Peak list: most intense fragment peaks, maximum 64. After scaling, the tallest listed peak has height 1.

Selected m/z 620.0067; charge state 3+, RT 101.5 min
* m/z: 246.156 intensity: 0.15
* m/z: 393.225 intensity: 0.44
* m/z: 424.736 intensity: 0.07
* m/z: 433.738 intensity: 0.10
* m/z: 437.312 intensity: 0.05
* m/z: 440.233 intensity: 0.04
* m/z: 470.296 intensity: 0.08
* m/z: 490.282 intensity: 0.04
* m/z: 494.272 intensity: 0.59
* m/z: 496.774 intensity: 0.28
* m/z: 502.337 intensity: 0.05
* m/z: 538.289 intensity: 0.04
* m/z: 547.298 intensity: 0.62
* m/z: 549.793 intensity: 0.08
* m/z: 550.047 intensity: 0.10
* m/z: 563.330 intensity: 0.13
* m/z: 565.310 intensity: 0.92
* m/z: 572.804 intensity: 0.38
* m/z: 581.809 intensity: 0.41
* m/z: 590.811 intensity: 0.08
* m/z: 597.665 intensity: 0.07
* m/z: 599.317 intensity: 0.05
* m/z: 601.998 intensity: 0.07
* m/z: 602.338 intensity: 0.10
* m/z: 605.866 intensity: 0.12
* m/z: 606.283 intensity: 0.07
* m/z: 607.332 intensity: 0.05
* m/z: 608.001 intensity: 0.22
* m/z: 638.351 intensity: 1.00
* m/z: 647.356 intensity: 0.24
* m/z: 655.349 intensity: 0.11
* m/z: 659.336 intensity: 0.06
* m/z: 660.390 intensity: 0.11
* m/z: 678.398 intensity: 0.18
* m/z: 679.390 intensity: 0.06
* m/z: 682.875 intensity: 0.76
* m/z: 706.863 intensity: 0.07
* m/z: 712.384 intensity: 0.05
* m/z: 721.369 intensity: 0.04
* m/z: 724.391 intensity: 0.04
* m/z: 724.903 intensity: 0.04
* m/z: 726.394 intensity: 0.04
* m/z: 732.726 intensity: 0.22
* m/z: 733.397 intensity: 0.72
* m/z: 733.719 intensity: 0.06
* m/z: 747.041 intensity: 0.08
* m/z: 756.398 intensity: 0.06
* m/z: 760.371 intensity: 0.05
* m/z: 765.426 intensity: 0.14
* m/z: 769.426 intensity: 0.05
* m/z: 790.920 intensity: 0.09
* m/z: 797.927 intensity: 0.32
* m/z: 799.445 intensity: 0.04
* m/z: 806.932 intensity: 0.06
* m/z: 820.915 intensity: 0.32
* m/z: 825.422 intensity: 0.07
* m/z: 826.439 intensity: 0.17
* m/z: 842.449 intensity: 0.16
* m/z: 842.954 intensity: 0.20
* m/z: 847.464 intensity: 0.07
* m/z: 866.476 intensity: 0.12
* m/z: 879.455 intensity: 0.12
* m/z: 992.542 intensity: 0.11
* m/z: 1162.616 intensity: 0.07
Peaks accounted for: 246.156 is y2, 393.225 is y3, 494.272 is y4, 565.310 is y5, 678.398 is y6, 765.426 is y7, 866.476 is y8, 433.738 is y8^2, 490.282 is y9^2, 879.455 is b9, 992.542 is b10, 547.298 is y5-18, 424.736 is y8-18^2, 1162.616 is b12-18
Best hit: TPEGPNIGLITSLATFAR
Estimated confidence: 90%
Other candidates: none
Molecular formula: C83H136N22O26; Monoisotopic mass: 1856.9996 Da; Mass error: -0.7 ppm; Intensity explained: 32%; Specificity: one end was not made by the enzyme

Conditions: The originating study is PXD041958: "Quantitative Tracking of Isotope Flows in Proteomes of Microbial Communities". Sample details: organism: acid mine drainage microbial community; material: biofilm; time: time point 0; setting: laboratory bioreactor, 40 °C, aerobic. Cleaved with trypsin. The measurements used LTQ Orbitrap Velos as the mass spectrometer and CID for fragmentation.